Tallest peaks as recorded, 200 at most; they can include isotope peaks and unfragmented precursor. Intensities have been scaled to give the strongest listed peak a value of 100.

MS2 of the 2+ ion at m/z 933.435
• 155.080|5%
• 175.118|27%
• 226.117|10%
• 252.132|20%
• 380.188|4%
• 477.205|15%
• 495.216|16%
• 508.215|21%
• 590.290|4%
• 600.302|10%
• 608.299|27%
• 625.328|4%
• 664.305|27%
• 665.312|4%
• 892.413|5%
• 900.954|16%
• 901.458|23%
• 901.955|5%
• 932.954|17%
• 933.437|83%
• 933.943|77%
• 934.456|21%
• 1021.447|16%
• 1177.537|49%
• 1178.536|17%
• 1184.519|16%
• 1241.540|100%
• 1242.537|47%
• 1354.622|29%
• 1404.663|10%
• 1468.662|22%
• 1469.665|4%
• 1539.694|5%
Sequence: GPATANLGYEEVGVSMDR (highly likely)
Molecular formula: C78H124N22O29S
Calculated monoisotopic mass: 1864.8625 Da
Explained intensity: 73%
Cleavages seen: 12 of 17
Explained peaks: 1241.54 (y11+); 933.44 (precursor++); 933.94 (precursor++ 13C); 1242.54 (y11+ 13C); 1354.62 (y12+); 664.31 (y6+); 608.30 (b7-NH3+); 175.12 (y1+); 1468.66 (y13+); 508.22 (y4+); 1021.45 (y9+); 1184.52 (y10+); 495.22 (b6-NH3+); 226.12 (b3+); 892.41 (y8+); 1539.69 (y14+); 155.08 (b2+); 380.19 (b5-H2O+); 625.33 (b7+); 1469.67 (y13+ 13C); 665.31 (y6+ 13C)

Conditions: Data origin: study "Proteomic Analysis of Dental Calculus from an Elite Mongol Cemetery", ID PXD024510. Conditions of this sample: organism: Homo sapiens; material: dental calculus (archaeological); extract: SP3 protein extraction, trypsin digest. The protein sample was treated with trypsin for digestion. The measurements were made on Q Exactive.